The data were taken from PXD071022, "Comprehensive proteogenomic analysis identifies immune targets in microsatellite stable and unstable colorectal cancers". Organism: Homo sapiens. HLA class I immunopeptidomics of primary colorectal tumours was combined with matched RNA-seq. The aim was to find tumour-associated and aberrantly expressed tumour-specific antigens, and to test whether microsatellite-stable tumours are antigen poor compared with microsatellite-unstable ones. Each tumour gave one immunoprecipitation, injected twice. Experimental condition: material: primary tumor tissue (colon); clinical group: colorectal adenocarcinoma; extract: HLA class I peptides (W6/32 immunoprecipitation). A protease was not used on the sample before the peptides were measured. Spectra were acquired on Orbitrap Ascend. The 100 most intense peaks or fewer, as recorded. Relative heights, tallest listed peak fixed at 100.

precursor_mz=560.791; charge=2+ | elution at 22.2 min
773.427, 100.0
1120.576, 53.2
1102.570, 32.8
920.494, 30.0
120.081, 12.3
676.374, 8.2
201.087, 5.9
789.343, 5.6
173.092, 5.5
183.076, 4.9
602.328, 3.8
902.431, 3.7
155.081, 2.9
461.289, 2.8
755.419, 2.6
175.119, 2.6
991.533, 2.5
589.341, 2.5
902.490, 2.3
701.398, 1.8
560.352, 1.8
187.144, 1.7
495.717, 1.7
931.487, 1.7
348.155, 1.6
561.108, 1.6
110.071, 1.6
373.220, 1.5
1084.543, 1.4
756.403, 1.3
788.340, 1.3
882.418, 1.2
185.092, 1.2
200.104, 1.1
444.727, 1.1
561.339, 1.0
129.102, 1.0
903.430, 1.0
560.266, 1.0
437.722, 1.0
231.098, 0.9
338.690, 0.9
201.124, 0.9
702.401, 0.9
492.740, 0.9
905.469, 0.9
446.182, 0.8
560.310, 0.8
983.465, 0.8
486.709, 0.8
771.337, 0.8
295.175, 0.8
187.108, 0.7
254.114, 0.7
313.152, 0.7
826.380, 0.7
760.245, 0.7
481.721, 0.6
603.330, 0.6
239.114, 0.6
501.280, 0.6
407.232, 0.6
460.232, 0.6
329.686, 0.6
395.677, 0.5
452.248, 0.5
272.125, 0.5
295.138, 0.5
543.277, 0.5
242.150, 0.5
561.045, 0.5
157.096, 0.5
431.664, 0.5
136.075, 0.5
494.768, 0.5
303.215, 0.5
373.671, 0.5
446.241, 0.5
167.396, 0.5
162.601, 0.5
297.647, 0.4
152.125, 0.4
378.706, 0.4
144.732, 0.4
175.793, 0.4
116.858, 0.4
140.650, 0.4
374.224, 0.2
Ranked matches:
1) EAFPSQGTKR: 0.99
Molecular formula: C48H77N15O16; Theoretical neutral mass: 1119.5673 Da; Bond coverage: 7 of 9; Source protein: Vacuolar protein sorting-associated protein 53 homolog (VPS53, Q5VIR6); Location: 221-230; Neutral mass: 1119.567 Da
Peak annotations: y7 (773.427), precursor (1120.576), y8 (920.494), imm. F (120.081), y6 (676.374), b2 (201.087), a2 (173.092), b2-H2O (183.076), y7-H2O (755.419), y1 (175.119), y9 (991.533), y5 (589.341), y8-H2O (902.490), b3 (348.155), y7-NH3 (756.403), int(PS) (185.092), y6++ (338.690), y5++ (295.175), int(PSQ) (313.152), y6-H2O++ (329.686), int(PSQ-H2O) (295.138), int(PS-CO) (157.096), y2 (303.215), y7-NH3++ (378.706)